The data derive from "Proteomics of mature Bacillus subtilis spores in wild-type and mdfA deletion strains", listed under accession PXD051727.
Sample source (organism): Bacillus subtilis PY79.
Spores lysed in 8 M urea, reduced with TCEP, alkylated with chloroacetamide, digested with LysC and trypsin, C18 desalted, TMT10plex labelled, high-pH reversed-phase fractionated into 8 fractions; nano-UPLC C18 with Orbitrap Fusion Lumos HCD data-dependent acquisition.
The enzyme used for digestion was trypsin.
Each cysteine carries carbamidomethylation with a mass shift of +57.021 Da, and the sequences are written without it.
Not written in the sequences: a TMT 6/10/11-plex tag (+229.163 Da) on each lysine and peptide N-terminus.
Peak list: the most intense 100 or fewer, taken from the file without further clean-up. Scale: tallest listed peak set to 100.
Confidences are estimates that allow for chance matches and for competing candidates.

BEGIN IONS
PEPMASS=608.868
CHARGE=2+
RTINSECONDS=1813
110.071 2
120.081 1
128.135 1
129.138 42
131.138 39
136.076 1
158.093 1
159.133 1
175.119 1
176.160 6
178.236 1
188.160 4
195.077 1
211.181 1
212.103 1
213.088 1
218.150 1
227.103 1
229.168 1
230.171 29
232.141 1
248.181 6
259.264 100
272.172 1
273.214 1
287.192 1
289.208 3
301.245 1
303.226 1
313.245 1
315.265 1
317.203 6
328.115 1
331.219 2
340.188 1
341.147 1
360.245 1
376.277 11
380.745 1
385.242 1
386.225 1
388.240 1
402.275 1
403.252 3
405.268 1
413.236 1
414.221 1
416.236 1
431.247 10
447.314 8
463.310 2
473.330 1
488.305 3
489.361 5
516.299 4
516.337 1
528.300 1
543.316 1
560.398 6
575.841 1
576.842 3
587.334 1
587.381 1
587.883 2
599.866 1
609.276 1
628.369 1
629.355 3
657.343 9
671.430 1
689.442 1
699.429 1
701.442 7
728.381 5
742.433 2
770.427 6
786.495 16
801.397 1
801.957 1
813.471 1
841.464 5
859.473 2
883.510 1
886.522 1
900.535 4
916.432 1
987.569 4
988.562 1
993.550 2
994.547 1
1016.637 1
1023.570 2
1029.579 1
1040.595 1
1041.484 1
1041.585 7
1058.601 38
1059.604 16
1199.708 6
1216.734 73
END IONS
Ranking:
  TGQPDLK - fairly confident
Modified residues: only the fixed ones
Molecular formula: C48[13C]8H95N11[15N]2O16
Intensity explained: 42%
Protein's organism: Bacillus subtilis
Measured neutral mass: 1215.721 Da
Peak annotations:
128.135 reporter
129.138 reporter
131.138 reporter
230.171 intact tag
303.226 a1
331.219 b1
360.245 a2
376.277 y1
388.240 b2
488.305 a3
489.361 y2
516.299 b3
599.866 precursor-H2O^2+
701.442 y4
728.381 b5
813.471 a6
841.464 b6
886.522 y6
1216.734 precursor